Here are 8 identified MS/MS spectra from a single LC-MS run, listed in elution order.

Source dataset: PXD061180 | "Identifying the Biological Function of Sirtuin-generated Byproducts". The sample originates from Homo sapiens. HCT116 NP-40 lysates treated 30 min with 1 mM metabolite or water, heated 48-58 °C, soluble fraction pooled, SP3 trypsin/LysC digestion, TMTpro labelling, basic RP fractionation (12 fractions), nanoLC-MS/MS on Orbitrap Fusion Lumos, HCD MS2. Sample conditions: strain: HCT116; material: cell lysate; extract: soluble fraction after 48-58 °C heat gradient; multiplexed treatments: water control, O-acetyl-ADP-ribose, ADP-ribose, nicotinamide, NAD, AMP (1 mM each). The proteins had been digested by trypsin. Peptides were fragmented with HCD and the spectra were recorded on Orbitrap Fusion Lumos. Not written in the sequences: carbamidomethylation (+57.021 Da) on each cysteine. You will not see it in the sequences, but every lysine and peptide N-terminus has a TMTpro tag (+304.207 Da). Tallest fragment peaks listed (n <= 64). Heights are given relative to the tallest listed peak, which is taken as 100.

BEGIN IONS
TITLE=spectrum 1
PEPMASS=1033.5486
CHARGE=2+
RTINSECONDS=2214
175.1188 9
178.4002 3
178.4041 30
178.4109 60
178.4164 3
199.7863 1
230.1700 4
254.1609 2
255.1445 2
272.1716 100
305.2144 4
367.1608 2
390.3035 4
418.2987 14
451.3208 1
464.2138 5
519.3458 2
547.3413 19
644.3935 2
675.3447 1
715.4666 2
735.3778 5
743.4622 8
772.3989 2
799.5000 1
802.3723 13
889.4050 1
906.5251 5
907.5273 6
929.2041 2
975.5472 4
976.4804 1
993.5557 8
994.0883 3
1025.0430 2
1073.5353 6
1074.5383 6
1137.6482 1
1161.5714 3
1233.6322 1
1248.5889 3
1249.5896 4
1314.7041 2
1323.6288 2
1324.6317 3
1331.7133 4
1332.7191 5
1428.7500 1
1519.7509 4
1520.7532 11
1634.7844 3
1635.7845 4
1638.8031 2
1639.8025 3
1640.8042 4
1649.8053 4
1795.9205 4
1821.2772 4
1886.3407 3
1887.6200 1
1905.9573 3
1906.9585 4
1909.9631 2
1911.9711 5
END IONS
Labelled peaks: 175.1188 (y1), 272.1716 (y2), 735.3778 (y7), 976.4804 (y10), 1073.5353 (y11), 1323.6288 (y13), 1519.7509 (y15), 418.2987 (b1), 547.3413 (b2), 644.3935 (b3), 743.4622 (b4), 906.5251 (b5), 993.5557 (b6), 1331.7133 (b10), 254.1609 (y2-H2O), 255.1445 (y2-NH3), 975.5472 (b6-H2O), 390.3035 (a1), 519.3458 (a2), 715.4666 (a4), 1025.0430 (p-NH3++), 367.1608 (int(PPGD)), 464.2138 (int(PPPGD)), 305.2144 (tag ion), 907.5273 (b5 M+1), 1074.5383 (y11 M+1), 1324.6317 (y13 M+1), 1332.7191 (b10 M+1)
Peptide: LEPVYSPPGSPPPGDPR, near certain, 99%
PTMs: only the fixed ones
Bond coverage: 10 of 16
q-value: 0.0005

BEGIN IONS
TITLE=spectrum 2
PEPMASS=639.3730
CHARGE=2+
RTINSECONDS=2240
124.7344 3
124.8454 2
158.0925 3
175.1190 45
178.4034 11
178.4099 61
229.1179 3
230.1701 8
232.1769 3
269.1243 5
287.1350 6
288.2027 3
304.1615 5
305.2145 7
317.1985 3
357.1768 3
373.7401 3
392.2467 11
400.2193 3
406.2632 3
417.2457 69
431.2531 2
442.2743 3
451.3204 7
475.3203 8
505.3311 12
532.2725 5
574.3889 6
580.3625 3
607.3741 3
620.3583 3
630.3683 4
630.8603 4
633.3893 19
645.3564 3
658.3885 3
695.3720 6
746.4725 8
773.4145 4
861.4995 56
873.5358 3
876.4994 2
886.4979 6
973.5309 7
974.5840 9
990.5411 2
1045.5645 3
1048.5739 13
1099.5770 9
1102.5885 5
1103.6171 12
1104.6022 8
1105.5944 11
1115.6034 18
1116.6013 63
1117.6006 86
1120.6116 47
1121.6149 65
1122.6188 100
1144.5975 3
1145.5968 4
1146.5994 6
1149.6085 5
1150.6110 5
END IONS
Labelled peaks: 175.1190 (y1), 304.1615 (y2), 417.2457 (y3), 532.2725 (y4), 645.3564 (y5), 773.4145 (y6), 886.4979 (y7), 392.2467 (b1), 505.3311 (b2), 633.3893 (b3), 746.4725 (b4), 861.4995 (b5), 974.5840 (b6), 1103.6171 (b7), 158.0925 (y1-NH3), 287.1350 (y2-NH3), 400.2193 (y3-NH3), 630.3683 (p-H2O++), 630.8603 (p-NH3++), 357.1768 (int(QLD)), 305.2145 (tag ion)
Peptide: SIQLDLER, near certain, 99%
PTMs: only the fixed ones
Bond coverage: 7 of 7
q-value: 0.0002

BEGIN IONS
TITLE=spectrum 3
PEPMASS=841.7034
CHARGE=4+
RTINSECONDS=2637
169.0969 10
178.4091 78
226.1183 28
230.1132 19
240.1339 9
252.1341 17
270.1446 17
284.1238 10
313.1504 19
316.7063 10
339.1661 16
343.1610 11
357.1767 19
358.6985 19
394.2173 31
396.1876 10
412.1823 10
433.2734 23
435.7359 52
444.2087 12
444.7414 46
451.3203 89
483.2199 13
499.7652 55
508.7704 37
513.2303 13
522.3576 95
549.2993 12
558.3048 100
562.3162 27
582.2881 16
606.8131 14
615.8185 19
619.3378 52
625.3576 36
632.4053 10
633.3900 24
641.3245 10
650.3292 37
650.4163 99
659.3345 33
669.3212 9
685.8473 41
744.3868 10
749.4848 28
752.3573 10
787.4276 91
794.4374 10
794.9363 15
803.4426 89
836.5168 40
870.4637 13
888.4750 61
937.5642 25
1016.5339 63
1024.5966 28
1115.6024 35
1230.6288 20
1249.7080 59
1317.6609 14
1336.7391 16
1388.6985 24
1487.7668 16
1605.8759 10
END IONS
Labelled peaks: 451.3203 (y1), 522.3576 (y2), 650.4163 (y3), 749.4848 (y4), 836.5168 (y5), 937.5642 (y6), 1024.5966 (y7), 1249.7080 (y9), 625.3576 (y9++), 1336.7391 (y10), 1605.8759 (y13), 803.4426 (y13++), 433.2734 (b1), 562.3162 (b2), 619.3378 (b3), 787.4276 (b5), 888.4750 (b6), 1016.5339 (b7), 1115.6024 (b8), 1230.6288 (b9), 1317.6609 (b10), 1388.6985 (b11), 1487.7668 (b12), 632.4053 (y3-H2O), 633.3900 (y3-NH3), 794.4374 (y13-H2O++), 794.9363 (y13-NH3++), 870.4637 (b6-H2O), 169.0969 (int(PA)), 226.1183 (int(PQ)), 230.1132 (int(TQ)), 252.1341 (int(PAT-H2O)), 270.1446 (int(PAT)), 284.1238 (int(EGP)), 313.1504 (int(SPQ)), 343.1610 (int(QVD)), 357.1767 (int(PATS)), 444.2087 (int(TQVD)), 582.2881 (int(PATSPQ))
Peptide: QEGPATQVDSAVGTLPATSPQSTSVQAK, near certain, 99%
PTMs: only the fixed ones
Bond coverage: 21 of 27
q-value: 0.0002

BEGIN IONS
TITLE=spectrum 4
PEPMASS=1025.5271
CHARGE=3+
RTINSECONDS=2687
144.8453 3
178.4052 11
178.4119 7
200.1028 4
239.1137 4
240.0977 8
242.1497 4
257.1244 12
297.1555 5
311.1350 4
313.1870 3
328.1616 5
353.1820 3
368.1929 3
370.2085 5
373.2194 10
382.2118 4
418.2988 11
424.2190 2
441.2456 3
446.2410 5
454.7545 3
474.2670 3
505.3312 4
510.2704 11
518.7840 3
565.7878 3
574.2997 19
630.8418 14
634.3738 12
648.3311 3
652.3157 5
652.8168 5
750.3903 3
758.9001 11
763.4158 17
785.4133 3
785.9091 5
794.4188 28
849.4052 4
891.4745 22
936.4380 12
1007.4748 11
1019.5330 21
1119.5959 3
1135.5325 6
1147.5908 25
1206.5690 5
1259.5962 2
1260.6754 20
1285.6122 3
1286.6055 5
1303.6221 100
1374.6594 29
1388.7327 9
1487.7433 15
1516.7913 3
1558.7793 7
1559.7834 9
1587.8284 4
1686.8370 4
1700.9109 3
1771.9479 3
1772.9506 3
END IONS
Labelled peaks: 373.2194 (y3), 474.2670 (y4), 648.3311 (y6), 849.4052 (y8), 936.4380 (y9), 1007.4748 (y10), 1135.5325 (y11), 1206.5690 (y12), 1303.6221 (y13), 652.3157 (y13++), 1374.6594 (y14), 1487.7433 (y15), 1558.7793 (y16), 1686.8370 (y17), 418.2988 (b1), 505.3312 (b2), 634.3738 (b3), 763.4158 (b4), 891.4745 (b5), 1019.5330 (b6), 1147.5908 (b7), 1260.6754 (b8), 1388.7327 (b9), 1516.7913 (b10), 1587.8284 (b11), 1700.9109 (b12), 1771.9479 (b13), 1286.6055 (y13-NH3), 1119.5959 (a7), 200.1028 (int(QA)), 242.1497 (int(QL)), 257.1244 (int(QQ)), 297.1555 (int(PAQ)), 313.1870 (int(QAL)), 328.1616 (int(QQA)), 368.1929 (int(APAQ)), 370.2085 (int(QQL)), 441.2456 (int(LQQA)), 652.8168 (y13++ M+1), 1559.7834 (y16 M+1), 1772.9506 (b13 M+1)
Peptide: ISEEQQQLQQALAPAQASSNSSTPTR, near certain, 99%
PTMs: only the fixed ones
Bond coverage: 21 of 25
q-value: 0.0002

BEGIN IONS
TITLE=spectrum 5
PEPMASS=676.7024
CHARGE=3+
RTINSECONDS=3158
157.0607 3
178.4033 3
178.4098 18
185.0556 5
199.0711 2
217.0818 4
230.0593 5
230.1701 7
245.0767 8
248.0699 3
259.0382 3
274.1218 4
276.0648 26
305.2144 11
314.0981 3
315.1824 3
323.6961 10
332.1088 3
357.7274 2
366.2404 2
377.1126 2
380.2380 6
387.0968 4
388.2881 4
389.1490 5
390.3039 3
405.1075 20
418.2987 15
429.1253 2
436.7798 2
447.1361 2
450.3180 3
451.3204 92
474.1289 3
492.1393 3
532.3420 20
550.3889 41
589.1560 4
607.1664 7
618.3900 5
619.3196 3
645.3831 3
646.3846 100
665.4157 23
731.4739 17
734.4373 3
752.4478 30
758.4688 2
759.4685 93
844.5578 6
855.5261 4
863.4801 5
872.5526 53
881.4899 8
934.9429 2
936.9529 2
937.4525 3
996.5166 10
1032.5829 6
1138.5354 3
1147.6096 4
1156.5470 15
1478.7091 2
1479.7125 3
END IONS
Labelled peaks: 451.3204 (y1), 550.3889 (y2), 665.4157 (y3), 752.4478 (y4), 881.4899 (y5), 996.5166 (y6), 1156.5470 (y7), 418.2987 (b1), 532.3420 (b2), 646.3846 (b3), 759.4685 (b4), 872.5526 (b5), 1032.5829 (b6), 1147.6096 (b7), 1478.7091 (b10), 734.4373 (y4-H2O), 863.4801 (y5-H2O), 1138.5354 (y7-H2O), 855.5261 (b5-NH3), 390.3039 (a1), 618.3900 (a3), 731.4739 (a4), 844.5578 (a5), 199.0711 (int(ES-H2O)), 217.0818 (int(ES)), 245.0767 (int(DE)), 248.0699 (int(CD-CO)), 274.1218 (int(IC)), 276.0648 (int(CD)), 314.0981 (int(DES-H2O)), 332.1088 (int(DES)), 387.0968 (int(CDE-H2O)), 389.1490 (int(ICD)), 405.1075 (int(CDE)), 447.1361 (int(DESD)), 492.1393 (int(CDES)), 305.2144 (tag ion), 1479.7125 (b10 M+1)
Peptide: LNNLICDESDVK, near certain, 99%
PTMs: only the fixed ones
Bond coverage: 11 of 11
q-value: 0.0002

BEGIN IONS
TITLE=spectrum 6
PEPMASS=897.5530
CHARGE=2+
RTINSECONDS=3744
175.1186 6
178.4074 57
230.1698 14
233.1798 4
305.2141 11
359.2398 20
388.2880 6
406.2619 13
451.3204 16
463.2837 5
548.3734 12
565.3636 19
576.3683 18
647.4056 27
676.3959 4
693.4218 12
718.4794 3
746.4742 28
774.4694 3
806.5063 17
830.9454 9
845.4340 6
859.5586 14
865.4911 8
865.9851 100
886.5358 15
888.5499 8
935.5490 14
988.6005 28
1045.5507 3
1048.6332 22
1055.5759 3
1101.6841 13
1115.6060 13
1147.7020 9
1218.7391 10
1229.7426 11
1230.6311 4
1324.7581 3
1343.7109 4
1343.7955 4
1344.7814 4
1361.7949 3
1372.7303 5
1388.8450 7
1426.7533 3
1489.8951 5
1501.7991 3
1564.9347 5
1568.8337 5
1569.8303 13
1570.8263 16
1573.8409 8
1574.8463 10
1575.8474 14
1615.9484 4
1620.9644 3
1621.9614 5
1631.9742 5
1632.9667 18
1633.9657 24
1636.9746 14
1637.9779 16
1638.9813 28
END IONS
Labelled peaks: 451.3204 (y1), 565.3636 (y2), 693.4218 (y3), 806.5063 (y4), 935.5490 (y5), 1048.6332 (y6), 1147.7020 (y7), 1218.7391 (y8), 1388.8450 (y10), 406.2619 (b1), 463.2837 (b2), 576.3683 (b3), 647.4056 (b4), 746.4742 (b5), 859.5586 (b6), 988.6005 (b7), 1101.6841 (b8), 1229.7426 (b9), 1343.7955 (b10), 676.3959 (y3-NH3), 548.3734 (a3), 718.4794 (a5), 888.5499 (p-H2O++), 305.2141 (tag ion)
Peptide: TGLAVLELQNK, near certain, 99%
PTMs: only the fixed ones
Bond coverage: 10 of 10
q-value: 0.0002

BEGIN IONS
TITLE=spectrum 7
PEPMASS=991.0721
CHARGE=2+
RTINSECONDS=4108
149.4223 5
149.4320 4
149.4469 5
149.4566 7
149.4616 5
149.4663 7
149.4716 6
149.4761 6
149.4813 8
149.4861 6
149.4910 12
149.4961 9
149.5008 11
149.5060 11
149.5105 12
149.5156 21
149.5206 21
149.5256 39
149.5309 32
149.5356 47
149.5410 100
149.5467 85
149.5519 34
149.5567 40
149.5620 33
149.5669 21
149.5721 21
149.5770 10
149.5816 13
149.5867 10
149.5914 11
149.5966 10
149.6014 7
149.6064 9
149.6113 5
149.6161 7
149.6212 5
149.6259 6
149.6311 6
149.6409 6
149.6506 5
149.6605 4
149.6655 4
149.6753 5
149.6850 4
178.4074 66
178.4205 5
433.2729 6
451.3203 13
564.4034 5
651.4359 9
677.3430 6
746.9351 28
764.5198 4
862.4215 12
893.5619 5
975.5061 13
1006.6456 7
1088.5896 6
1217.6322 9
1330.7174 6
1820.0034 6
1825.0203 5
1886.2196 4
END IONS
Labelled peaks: 451.3203 (y1), 564.4034 (y2), 651.4359 (y3), 764.5198 (y4), 893.5619 (y5), 1006.6456 (y6), 433.2729 (b1), 677.3430 (b3), 862.4215 (b5), 975.5061 (b6), 1088.5896 (b7), 1217.6322 (b8), 1330.7174 (b9)
Peptide: QEDNAIIEISLK, very likely, 90%
PTMs: only the fixed ones
Bond coverage: 9 of 11
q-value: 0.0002

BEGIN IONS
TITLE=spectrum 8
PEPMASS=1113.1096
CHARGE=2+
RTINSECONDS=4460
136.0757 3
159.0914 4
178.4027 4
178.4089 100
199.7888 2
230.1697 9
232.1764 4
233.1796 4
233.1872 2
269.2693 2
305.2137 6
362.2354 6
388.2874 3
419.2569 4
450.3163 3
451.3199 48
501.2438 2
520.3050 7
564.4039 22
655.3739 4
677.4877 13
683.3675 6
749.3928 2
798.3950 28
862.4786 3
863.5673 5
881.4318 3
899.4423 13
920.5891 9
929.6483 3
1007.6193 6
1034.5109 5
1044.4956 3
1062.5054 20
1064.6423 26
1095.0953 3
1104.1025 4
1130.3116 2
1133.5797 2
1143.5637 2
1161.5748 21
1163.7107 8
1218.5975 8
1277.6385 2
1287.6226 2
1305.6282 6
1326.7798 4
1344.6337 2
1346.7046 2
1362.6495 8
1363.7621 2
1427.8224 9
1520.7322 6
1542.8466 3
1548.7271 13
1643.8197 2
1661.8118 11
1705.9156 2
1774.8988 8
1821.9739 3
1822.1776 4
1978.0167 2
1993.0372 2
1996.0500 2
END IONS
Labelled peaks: 451.3199 (y1), 564.4039 (y2), 677.4877 (y3), 863.5673 (y4), 920.5891 (y5), 1007.6193 (y6), 1064.6423 (y7), 1163.7107 (y8), 1326.7798 (y9), 1427.8224 (y10), 1542.8466 (y11), 1705.9156 (y12), 362.2354 (b1), 419.2569 (b2), 520.3050 (b3), 683.3675 (b4), 798.3950 (b5), 899.4423 (b6), 1062.5054 (b7), 1161.5748 (b8), 1218.5975 (b9), 1305.6282 (b10), 1362.6495 (b11), 1548.7271 (b12), 1661.8118 (b13), 1774.8988 (b14), 655.3739 (y9-NH3++), 881.4318 (b6-H2O), 1044.4956 (b7-H2O), 1143.5637 (b8-H2O), 1287.6226 (b10-H2O), 1344.6337 (b11-H2O), 1034.5109 (a7), 1133.5797 (a8), 1277.6385 (a10), 1520.7322 (a12), 1104.1025 (p-H2O++), 136.0757 (immonium Y), 159.0914 (immonium W), 305.2137 (tag ion)
Peptide: GGTYDTYVGSGWLIK, near certain, 99%
PTMs: only the fixed ones
Bond coverage: 14 of 14
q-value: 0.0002